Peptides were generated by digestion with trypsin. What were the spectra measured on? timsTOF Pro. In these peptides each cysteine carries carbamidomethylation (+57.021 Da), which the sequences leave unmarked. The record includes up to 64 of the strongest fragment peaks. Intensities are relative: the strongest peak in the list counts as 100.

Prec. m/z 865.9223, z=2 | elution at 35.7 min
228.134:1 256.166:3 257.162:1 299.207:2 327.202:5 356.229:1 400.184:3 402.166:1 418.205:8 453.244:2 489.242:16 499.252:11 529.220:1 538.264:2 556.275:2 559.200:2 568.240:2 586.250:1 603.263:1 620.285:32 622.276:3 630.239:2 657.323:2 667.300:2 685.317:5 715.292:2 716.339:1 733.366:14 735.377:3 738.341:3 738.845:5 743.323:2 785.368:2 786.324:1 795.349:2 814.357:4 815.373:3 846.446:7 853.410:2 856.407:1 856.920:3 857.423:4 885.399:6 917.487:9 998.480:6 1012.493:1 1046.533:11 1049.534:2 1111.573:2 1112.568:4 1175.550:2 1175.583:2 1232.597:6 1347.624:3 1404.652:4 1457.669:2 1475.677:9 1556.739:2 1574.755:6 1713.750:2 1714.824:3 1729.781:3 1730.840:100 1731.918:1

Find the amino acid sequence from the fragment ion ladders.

Precursor m/z 865.9223 at 2+ works out to 1729.830 Da neutral mass.

The y-ion series, read from the C-terminus, with a start of 19.018 (water plus a proton):
y(n) 418.205: +399.187 = a gap (residues unknown)
y(n) 489.242: +71.037 = A
y(n) 620.285: +131.043 = M
y(n) 733.366: +113.081 = L/I
y(n) 846.446: +113.080 = L/I
y(n) 917.487: +71.041 = A
y(n) 1046.533: +129.046 = E
y(n) 1175.583: +129.050 = E
y(n) 1232.597: +57.014 = G
y(n) 1347.624: +115.027 = D
y(n) 1404.652: +57.028 = G
y(n) 1475.677: +71.025 = A
y(n) 1574.755: +99.078 = V
The gap from the last y ion to the whole peptide (MH+) is 156.08, which corresponds to a gap that could be R, or G + V

b series, reading in from the N-terminus, initial value a proton (1.007):
b(n) 256.166: +255.159 = a gap that could be R + V
b(n) 327.202: +71.036 = A
b(n) 499.252: +172.050 = a gap that could be D + G
b(n) 556.275: +57.023 = G
b(n) 685.317: +129.042 = E
b(n) 814.357: +129.040 = E
b(n) 885.399: +71.042 = A
b(n) 998.480: +113.081 = L/I
b(n) 1111.573: +113.093 = L/I
b(n) 1556.739: +445.166 = a gap (residues unknown)
Step from the last b ion to MH+ less water: 156.09 = R

Given the precursor mass, the b ion at 1556.739 and the y ion at 418.205 break bonds that are 243.10 apart: a gap that could be D + Q, or E + N, or G + W

These steps get as far as (156.08 Da)VAGDGEEALLMA(243.10 Da)R, leaving the gaps open. Each L may be isoleucine.

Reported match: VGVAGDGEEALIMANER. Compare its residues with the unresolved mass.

156.08 = VG (calculated 156.090)
243.10 = NE (calculated 243.086)
The whole peptide comes to 1729.830 Da, against 1729.830 measured.

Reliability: 99%
Peak labels: GVA internal 228.134, b3 256.166, a4 299.207, b4 327.202, y3 418.205, y4 489.242, b6 499.252, b7-H2O 538.264, b7 556.275, y5-NH3 603.263, y5 620.285, a8 657.323, b8-H2O 667.300, b8 685.317, y6-NH3 716.339, y6 733.366, y14^2 738.341, y14^2 isotope 738.845, b9 814.357, y7 846.446, precursor-H2O^2 856.920, precursor-NH3^2 857.423, b10 885.399, y8 917.487, b11 998.480, y9 1046.533, b12 1111.573, y10 1175.583, y11 1232.597, y12 1347.624, y13 1404.652, y14-H2O 1457.669, y14 1475.677, b16 1556.739, y15 1574.755, precursor 1730.840